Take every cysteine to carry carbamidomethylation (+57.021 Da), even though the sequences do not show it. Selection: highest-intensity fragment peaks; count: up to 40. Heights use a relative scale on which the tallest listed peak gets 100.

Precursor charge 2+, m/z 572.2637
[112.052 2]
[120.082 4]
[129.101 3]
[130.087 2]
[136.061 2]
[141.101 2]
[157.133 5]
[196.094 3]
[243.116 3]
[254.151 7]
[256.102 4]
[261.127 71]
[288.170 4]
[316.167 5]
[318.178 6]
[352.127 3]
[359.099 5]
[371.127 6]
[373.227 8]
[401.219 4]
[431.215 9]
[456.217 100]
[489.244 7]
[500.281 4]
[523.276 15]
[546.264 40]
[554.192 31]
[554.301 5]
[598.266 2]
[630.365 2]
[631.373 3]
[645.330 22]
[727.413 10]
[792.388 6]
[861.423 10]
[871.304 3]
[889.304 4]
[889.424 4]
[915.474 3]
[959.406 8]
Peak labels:
y4: 318.178
y6: 489.244
y7: 546.264
y8: 645.330
y9: 792.388
y10: 959.406
b3: 352.127
b5: 598.266
y1-H2O: 129.101
y1-NH3: 130.087
y10-H3PO4: 861.423
y10-H3PO4^2+: 431.215
b3-H3PO4: 254.151
b4-H3PO4: 401.219
b5-H3PO4: 500.281
a2: 157.133
precursor-H3PO4^2+: 523.276
imm F: 120.082
Suggested sequence: ALS[Phospho]FVGGNGGGK
Conf.: confident, 99%
Mods: phosphorylation on S3; Calculated monoisotopic mass: 1142.5121 Da; Precursor error: +0.6 ppm; Explained intensity: 36%

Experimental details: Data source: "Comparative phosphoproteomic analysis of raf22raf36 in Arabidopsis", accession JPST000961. Species: Arabidopsis thaliana. Proteolysis: trypsin. Measured on TripleTOF 5600.